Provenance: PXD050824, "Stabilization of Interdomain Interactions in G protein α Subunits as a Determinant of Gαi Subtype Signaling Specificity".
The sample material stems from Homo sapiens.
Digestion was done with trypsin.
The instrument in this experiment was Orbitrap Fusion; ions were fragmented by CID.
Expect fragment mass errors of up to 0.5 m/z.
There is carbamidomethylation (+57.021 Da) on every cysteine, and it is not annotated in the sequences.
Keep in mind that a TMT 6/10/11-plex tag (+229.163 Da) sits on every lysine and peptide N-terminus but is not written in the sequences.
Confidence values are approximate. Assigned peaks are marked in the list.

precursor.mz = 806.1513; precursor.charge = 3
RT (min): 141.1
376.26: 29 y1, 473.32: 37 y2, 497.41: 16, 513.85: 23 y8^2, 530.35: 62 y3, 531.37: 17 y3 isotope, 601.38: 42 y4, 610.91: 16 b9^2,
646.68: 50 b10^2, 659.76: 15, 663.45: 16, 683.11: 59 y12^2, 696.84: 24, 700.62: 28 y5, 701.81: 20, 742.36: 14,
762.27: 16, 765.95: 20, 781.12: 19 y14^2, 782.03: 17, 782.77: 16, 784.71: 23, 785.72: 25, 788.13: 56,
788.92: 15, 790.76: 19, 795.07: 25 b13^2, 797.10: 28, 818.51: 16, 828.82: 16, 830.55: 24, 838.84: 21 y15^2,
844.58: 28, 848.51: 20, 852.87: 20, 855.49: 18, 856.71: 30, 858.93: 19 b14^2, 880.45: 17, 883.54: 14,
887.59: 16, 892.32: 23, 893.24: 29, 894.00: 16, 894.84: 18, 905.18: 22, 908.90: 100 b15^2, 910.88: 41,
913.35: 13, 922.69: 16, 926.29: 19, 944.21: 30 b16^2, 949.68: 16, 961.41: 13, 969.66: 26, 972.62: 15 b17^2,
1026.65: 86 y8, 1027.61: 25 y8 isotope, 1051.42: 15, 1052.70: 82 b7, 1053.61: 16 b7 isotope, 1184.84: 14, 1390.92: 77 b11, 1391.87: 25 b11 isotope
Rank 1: WLVIDPVPAAVPTQVAGPK 99%
Mods: only the fixed ones; Calculated mass: 2415.4295 Da; Matched intensity: 52%; Backbone bonds with an ion: 12 of 18; From protein: Coiled-coil and C2 domain-containing protein 1A (CC2D1A, Q6P1N0); Residues: 806-824; Organism: Homo sapiens; Order not fixed by the main ion series: W1-I4, P6-V7, P8-A9, P12-T13